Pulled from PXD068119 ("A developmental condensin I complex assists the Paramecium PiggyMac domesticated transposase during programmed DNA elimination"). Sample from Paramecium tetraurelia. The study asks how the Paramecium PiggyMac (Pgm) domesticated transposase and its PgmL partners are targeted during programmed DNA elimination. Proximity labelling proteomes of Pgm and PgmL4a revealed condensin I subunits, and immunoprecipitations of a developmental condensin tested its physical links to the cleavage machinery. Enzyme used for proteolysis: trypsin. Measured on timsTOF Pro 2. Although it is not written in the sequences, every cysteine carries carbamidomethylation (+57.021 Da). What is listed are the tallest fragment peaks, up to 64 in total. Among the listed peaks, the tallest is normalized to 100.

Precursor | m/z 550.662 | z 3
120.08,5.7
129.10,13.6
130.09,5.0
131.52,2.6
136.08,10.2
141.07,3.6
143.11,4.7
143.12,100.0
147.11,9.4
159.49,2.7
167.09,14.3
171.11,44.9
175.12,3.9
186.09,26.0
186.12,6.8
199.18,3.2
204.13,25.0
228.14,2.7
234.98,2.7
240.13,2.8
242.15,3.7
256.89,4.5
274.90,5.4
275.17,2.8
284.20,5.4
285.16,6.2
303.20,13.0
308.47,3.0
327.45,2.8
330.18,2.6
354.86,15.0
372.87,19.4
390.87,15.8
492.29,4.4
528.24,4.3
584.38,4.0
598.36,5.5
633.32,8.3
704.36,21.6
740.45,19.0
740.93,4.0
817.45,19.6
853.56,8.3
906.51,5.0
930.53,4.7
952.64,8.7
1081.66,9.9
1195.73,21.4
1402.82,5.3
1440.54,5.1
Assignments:
y1 +K: 147.11
y2 +G: 204.13
y3 +V: 303.20
y6 +PAL: 584.38
y8 +IR: 853.56
y9 +V: 952.64
y10 +E: 1081.66
y11 +N: 1195.73
y11^2+: 598.36
y14^2+ +ANV: 740.45
b2 +AV: 171.11
b3 +A: 242.15
y1-H2O: 129.10
y1-NH3: 130.09
y2-H2O: 186.12
a2: 143.12
internal AN: 186.09
internal ALV: 284.20
internal VAN: 285.16
Candidates:
* AVANVNEVIRPALVGK (confident, 99%)
Modified residues: none; Backbone bonds with an ion: 10 of 15; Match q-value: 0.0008